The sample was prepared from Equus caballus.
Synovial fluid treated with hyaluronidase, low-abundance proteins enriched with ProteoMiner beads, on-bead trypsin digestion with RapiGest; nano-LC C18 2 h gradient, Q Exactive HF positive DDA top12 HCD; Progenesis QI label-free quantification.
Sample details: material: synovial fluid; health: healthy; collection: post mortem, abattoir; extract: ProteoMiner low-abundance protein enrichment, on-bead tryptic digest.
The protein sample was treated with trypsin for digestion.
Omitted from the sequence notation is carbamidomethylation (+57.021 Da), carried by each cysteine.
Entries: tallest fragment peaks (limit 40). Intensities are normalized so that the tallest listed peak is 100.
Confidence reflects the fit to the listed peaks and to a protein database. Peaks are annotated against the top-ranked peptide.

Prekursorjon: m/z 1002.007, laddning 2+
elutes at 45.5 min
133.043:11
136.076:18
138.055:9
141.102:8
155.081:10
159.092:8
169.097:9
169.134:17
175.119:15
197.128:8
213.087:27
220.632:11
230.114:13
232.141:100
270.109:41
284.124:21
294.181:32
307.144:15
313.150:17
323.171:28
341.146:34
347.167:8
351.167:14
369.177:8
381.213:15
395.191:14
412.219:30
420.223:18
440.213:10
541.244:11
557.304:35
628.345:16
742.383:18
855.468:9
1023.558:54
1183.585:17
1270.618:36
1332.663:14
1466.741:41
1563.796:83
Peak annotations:
175.12 → y1
232.14 → y2
347.17 → y3
557.30 → y5
628.35 → y6
742.38 → y7
855.47 → y8
1023.56 → y10
1183.59 → y11
1270.62 → y12
1466.74 → y14
1563.80 → y15
369.18 → b4
440.21 → b5
351.17 → b4-H2O
412.22 → a5
141.10 → internal AP-CO
155.08 → internal GP
169.10 → internal AP
169.13 → internal PV-CO
197.13 → internal PV
213.09 → internal PD
270.11 → internal GPD
284.12 → internal PDA
294.18 → internal PPV
341.15 → internal GPDA
381.21 → internal PPVS
541.24 → internal PPVSC
133.04 → imm C(cam)
Best match: VGPDAPPVSCPALNAPLDGR - high
PTMs: only the fixed ones
Monoisotopic mass: 2001.9942 Da
Explained intensity: 82%
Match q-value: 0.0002
Source protein: Fibulin-7 (FBLN7, F6WD07)
Residues: 99-118
Species: Equus caballus
Observed mass: 2001.999 Da
Residues whose order the peaks leave open: V1-D4, P7-V8, P11-A12, P16-L17